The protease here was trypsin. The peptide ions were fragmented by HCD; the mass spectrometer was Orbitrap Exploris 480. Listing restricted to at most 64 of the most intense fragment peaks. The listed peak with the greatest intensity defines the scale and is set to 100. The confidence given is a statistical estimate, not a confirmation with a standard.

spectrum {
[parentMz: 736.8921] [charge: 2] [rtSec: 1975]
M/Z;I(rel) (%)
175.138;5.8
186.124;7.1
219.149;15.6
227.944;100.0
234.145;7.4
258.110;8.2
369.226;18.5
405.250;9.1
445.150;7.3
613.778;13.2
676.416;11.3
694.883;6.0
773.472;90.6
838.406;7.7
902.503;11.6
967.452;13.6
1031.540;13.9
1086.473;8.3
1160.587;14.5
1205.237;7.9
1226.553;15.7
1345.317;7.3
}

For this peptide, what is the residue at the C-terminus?
Arginine, i.e. R.

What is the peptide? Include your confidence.
LAQEEEPPPLPPR 0.99

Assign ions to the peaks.
773.472 y7; 369.226 y3; 1160.587 y10; 1031.540 y9; 902.503 y8; 676.416 y6; 405.250 internal PPPL; 258.110 internal QE

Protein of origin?
Spermatogenesis-associated protein 2-like protein (Spata2l, A0AAX6P3C8, Heterocephalus glaber), residues 203 to 215; it is shared, with other genes numbering 1.